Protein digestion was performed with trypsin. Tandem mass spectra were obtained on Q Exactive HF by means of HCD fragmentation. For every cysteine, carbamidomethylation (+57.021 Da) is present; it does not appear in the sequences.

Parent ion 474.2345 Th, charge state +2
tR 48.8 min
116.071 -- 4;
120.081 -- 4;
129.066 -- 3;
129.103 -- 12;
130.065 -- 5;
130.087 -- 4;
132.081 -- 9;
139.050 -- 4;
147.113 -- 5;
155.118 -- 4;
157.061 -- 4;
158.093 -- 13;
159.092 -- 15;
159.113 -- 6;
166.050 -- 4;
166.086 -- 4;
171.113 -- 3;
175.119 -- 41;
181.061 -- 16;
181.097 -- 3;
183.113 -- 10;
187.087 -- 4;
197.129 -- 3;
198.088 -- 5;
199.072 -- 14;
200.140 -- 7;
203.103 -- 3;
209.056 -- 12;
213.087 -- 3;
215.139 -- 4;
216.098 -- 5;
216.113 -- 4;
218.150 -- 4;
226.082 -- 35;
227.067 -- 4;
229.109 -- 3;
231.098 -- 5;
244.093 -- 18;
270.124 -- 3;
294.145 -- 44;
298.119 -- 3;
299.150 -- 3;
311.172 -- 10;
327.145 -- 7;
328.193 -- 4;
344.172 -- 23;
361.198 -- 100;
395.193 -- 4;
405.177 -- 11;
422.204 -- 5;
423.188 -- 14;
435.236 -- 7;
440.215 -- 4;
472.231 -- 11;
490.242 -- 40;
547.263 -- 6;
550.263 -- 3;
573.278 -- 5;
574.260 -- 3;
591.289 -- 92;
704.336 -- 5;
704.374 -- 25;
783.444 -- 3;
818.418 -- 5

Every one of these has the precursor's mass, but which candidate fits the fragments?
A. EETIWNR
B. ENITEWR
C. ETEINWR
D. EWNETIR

B

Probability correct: 0.99
Peak labels:
y1	175.12
y2	361.20
y3	490.24
y4	591.29
y5	704.37
y6	818.42
b2	244.09
y1-NH3	158.09
y2-NH3	344.17
y3-H2O	472.23
y4-H2O	573.28
y4-NH3	574.26
b2-H2O	226.08
b2-NH3	227.07
b4-H2O	440.22
a2	216.10
internal IT-H2O	197.13
internal TE-CO	203.10
internal TE-H2O	213.09
internal IT	215.14
internal TE	231.10
imm W	159.09